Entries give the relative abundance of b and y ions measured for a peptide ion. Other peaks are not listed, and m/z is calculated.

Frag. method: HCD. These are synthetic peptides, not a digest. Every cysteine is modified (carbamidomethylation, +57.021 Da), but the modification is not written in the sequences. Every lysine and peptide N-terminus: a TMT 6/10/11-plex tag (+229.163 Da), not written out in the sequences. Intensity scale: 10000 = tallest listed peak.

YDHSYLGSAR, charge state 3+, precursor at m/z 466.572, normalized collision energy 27
m/z=175.119, I=1700 = y1
m/z=323.163, I=10000 = b3++
m/z=333.188, I=400 = y3
m/z=366.679, I=6602 = b4++
m/z=390.210, I=5400 = y4
m/z=445.728, I=2300 = y8++
m/z=448.211, I=1700 = b5++
m/z=503.294, I=5601 = y5
m/z=504.753, I=1000 = b6++
m/z=508.260, I=9600 = b2
m/z=533.264, I=500 = b7++
m/z=666.357, I=6499 = y6
m/z=753.389, I=7798 = y7

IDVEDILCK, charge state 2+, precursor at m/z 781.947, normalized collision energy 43
m/z=343.254, I=2600 = b1
m/z=376.276, I=3000 = y1
m/z=458.281, I=10000 = b2
m/z=536.306, I=4099 = y2
m/z=557.350, I=1700 = b3
m/z=649.390, I=2600 = y3
m/z=686.392, I=1600 = b4
m/z=762.474, I=2000 = y4
m/z=801.419, I=9399 = b5
m/z=877.501, I=800 = y5
m/z=914.503, I=2000 = b6
m/z=1006.544, I=600 = y6
m/z=1027.587, I=1000 = b7
m/z=1105.612, I=700 = y7
m/z=1187.618, I=200 = b8
m/z=1220.639, I=600 = y8

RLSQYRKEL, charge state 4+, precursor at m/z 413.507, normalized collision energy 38
m/z=132.102, I=4167 = y1
m/z=193.639, I=7666 = b1++
m/z=250.181, I=1833 = b2++
m/z=261.145, I=167 = y2
m/z=293.697, I=2666 = b3++
m/z=345.208, I=2834 = b6+++
m/z=357.727, I=10000 = b4++
m/z=386.271, I=1333 = b1
m/z=387.755, I=1833 = y4++
m/z=422.585, I=333 = y8+++
m/z=439.258, I=7998 = b5++
m/z=469.287, I=9668 = y5++
m/z=507.309, I=500 = b8+++
m/z=517.309, I=3333 = b6++
m/z=533.316, I=5498 = y6++
m/z=576.832, I=8501 = y7++
m/z=586.387, I=1000 = b3
m/z=618.402, I=3167 = y3
m/z=633.374, I=3167 = y8++
m/z=714.446, I=500 = b4
m/z=877.509, I=333 = b5
m/z=1033.610, I=500 = b6

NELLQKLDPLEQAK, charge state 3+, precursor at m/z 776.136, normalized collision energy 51
m/z=344.213, I=4299 = b1
m/z=376.276, I=2300 = y1
m/z=447.313, I=1899 = y2
m/z=473.256, I=10000 = b2
m/z=575.371, I=900 = y3
m/z=586.340, I=5601 = b3
m/z=592.874, I=500 = b6++
m/z=649.416, I=100 = b7++
m/z=699.424, I=2600 = b4
m/z=704.414, I=800 = y4
m/z=706.929, I=400 = b8++
m/z=817.498, I=200 = y5
m/z=827.482, I=1700 = b5
m/z=914.551, I=900 = y6
m/z=1029.578, I=200 = y7

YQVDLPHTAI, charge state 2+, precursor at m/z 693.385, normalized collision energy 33
m/z=132.102, I=100 = y1
m/z=203.139, I=100 = y2
m/z=304.187, I=200 = y3
m/z=393.234, I=600 = b1
m/z=441.246, I=800 = y4
m/z=521.292, I=1200 = b2
m/z=538.298, I=1801 = y5
m/z=541.795, I=7300 = b7++
m/z=592.319, I=5898 = b8++
m/z=620.361, I=600 = b3
m/z=627.838, I=2600 = b9++
m/z=651.382, I=600 = y6
m/z=735.387, I=9902 = b4
m/z=848.472, I=10000 = b5
m/z=945.524, I=700 = b6
m/z=1082.583, I=500 = b7

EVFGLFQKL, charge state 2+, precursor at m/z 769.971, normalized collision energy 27
m/z=359.213, I=7998 = b1
m/z=458.281, I=8398 = b2
m/z=489.360, I=2800 = y2
m/z=590.868, I=100 = y8++
m/z=605.350, I=4399 = b3
m/z=617.418, I=2400 = y3
m/z=662.371, I=1600 = b4
m/z=704.424, I=10000 = b8++
m/z=764.487, I=2900 = y4
m/z=775.455, I=3101 = b5
m/z=877.571, I=700 = y5
m/z=922.524, I=1100 = b6
m/z=934.592, I=2700 = y6
m/z=1050.582, I=900 = b7
m/z=1081.661, I=2600 = y7
m/z=1180.729, I=1899 = y8

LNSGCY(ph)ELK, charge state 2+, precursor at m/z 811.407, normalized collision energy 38
m/z=343.254, I=7402 = b1
m/z=376.276, I=10000 = y1
m/z=457.297, I=6201 = b2
m/z=489.360, I=4700 = y2
m/z=544.329, I=2900 = b3
m/z=601.351, I=1899 = b4
m/z=618.402, I=2000 = y3
m/z=761.381, I=2000 = b5
m/z=861.432, I=900 = y4
m/z=1004.411, I=700 = b6
m/z=1078.484, I=1700 = y6
m/z=1133.454, I=2200 = b7
m/z=1165.516, I=1500 = y7
m/z=1246.538, I=1400 = b8
m/z=1279.559, I=1400 = y8

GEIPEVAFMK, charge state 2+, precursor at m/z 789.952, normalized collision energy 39
m/z=287.192, I=3000 = b1
m/z=376.276, I=3799 = y1
m/z=416.234, I=10000 = b2
m/z=507.316, I=1899 = y2
m/z=529.318, I=4700 = b3
m/z=626.371, I=300 = b4
m/z=654.385, I=1700 = y3
m/z=725.422, I=1899 = y4
m/z=755.414, I=2000 = b5
m/z=824.490, I=900 = y5
m/z=854.482, I=1200 = b6
m/z=925.519, I=1200 = b7
m/z=953.533, I=300 = y6
m/z=1050.586, I=3501 = y7
m/z=1072.588, I=500 = b8
m/z=1163.670, I=300 = y8
m/z=1203.628, I=300 = b9
m/z=1292.712, I=100 = y9

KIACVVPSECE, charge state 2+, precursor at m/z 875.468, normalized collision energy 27
m/z=148.060, I=200 = y1
m/z=308.091, I=2500 = y2
m/z=437.134, I=500 = y3
m/z=515.828, I=3799 = b5++
m/z=524.166, I=300 = y4
m/z=565.362, I=9702 = b6++
m/z=587.428, I=700 = b1
m/z=613.888, I=200 = b7++
m/z=621.218, I=10000 = y5
m/z=657.404, I=700 = b8++
m/z=700.512, I=500 = b2
m/z=720.287, I=800 = y6
m/z=721.926, I=1801 = b9++
m/z=771.549, I=600 = b3
m/z=801.941, I=800 = b10++
m/z=931.580, I=700 = b4
m/z=1030.648, I=2400 = b5
m/z=1129.717, I=6499 = b6
m/z=1313.802, I=200 = b8
m/z=1442.844, I=300 = b9

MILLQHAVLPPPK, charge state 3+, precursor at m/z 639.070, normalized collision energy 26
m/z=285.694, I=400 = y3++
m/z=334.221, I=3000 = y4++
m/z=376.276, I=200 = y1
m/z=390.763, I=100 = y5++
m/z=473.328, I=800 = y2
m/z=483.294, I=2400 = b6++
m/z=518.812, I=6699 = b7++
m/z=544.345, I=100 = y8++
m/z=568.347, I=9702 = b8++
m/z=570.381, I=1600 = y3
m/z=587.379, I=100 = b3
m/z=624.889, I=8398 = b9++
m/z=667.434, I=10000 = y4
m/z=673.415, I=300 = b10++
m/z=700.463, I=200 = b4
m/z=780.518, I=1300 = y5
m/z=828.521, I=900 = b5
m/z=879.586, I=500 = y6
m/z=950.624, I=200 = y7
m/z=965.580, I=100 = b6
m/z=1135.686, I=200 = b8
m/z=1248.770, I=700 = b9

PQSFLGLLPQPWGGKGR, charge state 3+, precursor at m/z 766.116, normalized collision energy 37
m/z=175.119, I=1035 = y1
m/z=352.224, I=345 = y5++
m/z=455.282, I=1724 = b2
m/z=493.790, I=5864 = y7++
m/z=542.314, I=1724 = b3
m/z=557.820, I=345 = y8++
m/z=606.346, I=7930 = y9++
m/z=662.888, I=1379 = y10++
m/z=689.382, I=3794 = b4
m/z=703.441, I=1379 = y5
m/z=747.941, I=1035 = y12++
m/z=802.466, I=2413 = b5
m/z=804.483, I=1035 = y13++
m/z=859.488, I=10000 = b6
m/z=878.017, I=345 = y14++
m/z=889.521, I=690 = y6
m/z=972.572, I=7588 = b7
m/z=986.573, I=6895 = y7
m/z=1061.614, I=345 = b16++
m/z=1085.656, I=3794 = b8
m/z=1114.632, I=690 = y8
m/z=1211.685, I=6553 = y9
m/z=1310.767, I=690 = b10
m/z=1324.769, I=690 = y10

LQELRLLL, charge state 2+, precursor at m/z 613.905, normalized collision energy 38
m/z=132.102, I=400 = y1
m/z=245.186, I=1600 = y2
m/z=343.254, I=3601 = b1
m/z=435.274, I=9302 = b5++
m/z=471.313, I=3401 = b2
m/z=491.816, I=2600 = b6++
m/z=514.371, I=2000 = y4
m/z=548.358, I=3899 = b7++
m/z=600.355, I=10000 = b3
m/z=627.455, I=7100 = y5
m/z=713.440, I=2100 = b4
m/z=756.498, I=1000 = y6
m/z=884.556, I=4299 = y7

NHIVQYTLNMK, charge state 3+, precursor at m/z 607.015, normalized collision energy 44
m/z=241.140, I=1300 = b2++
m/z=297.682, I=1899 = b3++
m/z=344.213, I=2200 = b1
m/z=347.216, I=800 = b4++
m/z=376.276, I=3201 = y1
m/z=411.245, I=1200 = b5++
m/z=481.272, I=10000 = b2
m/z=492.777, I=200 = b6++
m/z=507.316, I=1500 = y2
m/z=594.356, I=2600 = b3
m/z=621.359, I=2400 = y3
m/z=693.424, I=1700 = b4
m/z=734.443, I=700 = y4
m/z=821.483, I=400 = b5
m/z=835.491, I=600 = y5
m/z=998.554, I=200 = y6

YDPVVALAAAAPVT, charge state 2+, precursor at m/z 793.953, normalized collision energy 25
m/z=219.134, I=250 = y2
m/z=316.187, I=10000 = y3
m/z=387.224, I=1500 = y4
m/z=458.261, I=125 = y5
m/z=508.260, I=625 = b2
m/z=529.298, I=625 = y6
m/z=600.335, I=250 = y7
m/z=704.382, I=250 = b4
m/z=803.450, I=625 = b5
m/z=874.487, I=1126 = b6
m/z=987.571, I=750 = b7
m/z=1058.608, I=875 = b8
m/z=1129.646, I=1000 = b9
m/z=1200.683, I=2001 = b10
m/z=1271.720, I=5375 = b11